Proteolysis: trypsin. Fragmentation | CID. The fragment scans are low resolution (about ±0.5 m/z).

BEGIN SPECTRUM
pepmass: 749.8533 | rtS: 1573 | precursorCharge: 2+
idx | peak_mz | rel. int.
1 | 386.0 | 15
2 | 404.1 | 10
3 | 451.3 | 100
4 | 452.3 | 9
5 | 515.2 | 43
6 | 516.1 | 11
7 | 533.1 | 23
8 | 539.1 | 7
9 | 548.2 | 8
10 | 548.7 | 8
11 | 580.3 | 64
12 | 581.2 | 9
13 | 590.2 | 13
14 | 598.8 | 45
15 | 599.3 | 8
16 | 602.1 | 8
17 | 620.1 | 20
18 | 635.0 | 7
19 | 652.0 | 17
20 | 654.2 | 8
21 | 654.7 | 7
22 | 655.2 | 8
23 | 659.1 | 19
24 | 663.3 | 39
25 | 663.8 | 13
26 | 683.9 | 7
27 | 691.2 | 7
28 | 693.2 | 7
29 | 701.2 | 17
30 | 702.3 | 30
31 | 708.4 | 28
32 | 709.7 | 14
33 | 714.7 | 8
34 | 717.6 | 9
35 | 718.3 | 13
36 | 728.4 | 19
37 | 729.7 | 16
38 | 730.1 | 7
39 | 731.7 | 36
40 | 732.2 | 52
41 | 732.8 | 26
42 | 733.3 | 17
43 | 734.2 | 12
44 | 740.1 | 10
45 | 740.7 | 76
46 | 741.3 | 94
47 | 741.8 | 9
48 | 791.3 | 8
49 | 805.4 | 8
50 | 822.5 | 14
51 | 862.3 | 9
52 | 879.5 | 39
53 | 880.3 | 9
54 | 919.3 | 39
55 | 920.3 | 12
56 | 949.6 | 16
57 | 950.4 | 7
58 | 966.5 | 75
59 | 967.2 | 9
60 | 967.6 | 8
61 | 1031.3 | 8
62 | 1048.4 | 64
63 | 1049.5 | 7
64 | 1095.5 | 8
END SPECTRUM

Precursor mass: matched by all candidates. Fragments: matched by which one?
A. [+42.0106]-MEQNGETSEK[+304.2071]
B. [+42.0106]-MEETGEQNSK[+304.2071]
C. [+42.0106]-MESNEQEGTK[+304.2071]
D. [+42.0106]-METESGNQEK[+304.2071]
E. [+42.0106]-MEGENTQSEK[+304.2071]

D: [+42.0106]-METESGNQEK[+304.2071]. Ion matches (b and y): 8 for A, 8 for B, 4 for C, 16 for D and 6 for E.

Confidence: 99%
Peak assignments:
ion	m/z
b3	404.1
y1	451.3
y1 isotope	452.3
b4-H2O	515.2
b4-H2O isotope	516.1
b4	533.1
y7^2	548.2
y2	580.3
y2 isotope	581.2
y8^2	598.8
b5-H2O	602.1
b5	620.1
b6-H2O	659.1
y9^2	663.3
y3	708.4
precursor-H2O^2	741.3
b7	791.3
y4-NH3	805.4
y4	822.5
y5	879.5
y5 isotope	880.3
b8	919.3
b8 isotope	920.3
y6	966.5
b9-NH3	1031.3
b9	1048.4
b9 isotope	1049.5
y7	1095.5